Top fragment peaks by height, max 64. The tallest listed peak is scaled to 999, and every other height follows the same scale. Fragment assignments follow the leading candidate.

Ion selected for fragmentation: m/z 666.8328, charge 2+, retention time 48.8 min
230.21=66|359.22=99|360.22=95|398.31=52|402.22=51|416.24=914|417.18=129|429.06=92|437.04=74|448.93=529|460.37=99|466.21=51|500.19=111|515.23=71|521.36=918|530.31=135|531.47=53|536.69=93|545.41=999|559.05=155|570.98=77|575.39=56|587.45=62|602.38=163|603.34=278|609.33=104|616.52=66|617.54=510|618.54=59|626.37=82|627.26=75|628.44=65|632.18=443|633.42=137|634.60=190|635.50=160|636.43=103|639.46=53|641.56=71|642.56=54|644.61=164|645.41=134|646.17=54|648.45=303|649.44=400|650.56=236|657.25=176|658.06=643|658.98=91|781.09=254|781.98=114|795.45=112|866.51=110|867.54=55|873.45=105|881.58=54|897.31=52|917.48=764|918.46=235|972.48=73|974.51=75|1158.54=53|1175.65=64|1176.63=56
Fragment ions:
545.41,y4
402.22,y6++ +EE
917.48,y7 +N
974.51,y8 +G
359.22,b1 +[+229.1629]-E
530.31,b3 +GN
1158.54,b8
416.24,b2 or y3
658.06,precursor-H2O++
531.47,b3 isotope
918.46,y7 isotope
Suggested sequence: [+229.1629]-EGNEEEIQR [strong]
Calculated mass: 1331.6520 Da; Mass error: -0.7 ppm; Bond coverage: 5 of 8; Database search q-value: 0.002; Source protein: Telomere repeats-binding bouquet formation protein 1 (TERB1, Q8NA31); Location: 421-429; Organism: Homo sapiens; Observed mass: 1331.651 Da; Stretches of unproven order: E6-Q8

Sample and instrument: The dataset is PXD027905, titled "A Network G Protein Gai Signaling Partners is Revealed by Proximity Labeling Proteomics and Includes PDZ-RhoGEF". Species of origin: Homo sapiens. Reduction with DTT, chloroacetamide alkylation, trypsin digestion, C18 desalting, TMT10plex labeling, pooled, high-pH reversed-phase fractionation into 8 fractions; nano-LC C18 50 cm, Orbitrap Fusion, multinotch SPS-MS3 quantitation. Protein cleavage by trypsin. Recorded with CID fragmentation (instrument: Orbitrap Fusion). Expect fragment mass errors of up to 0.5 m/z.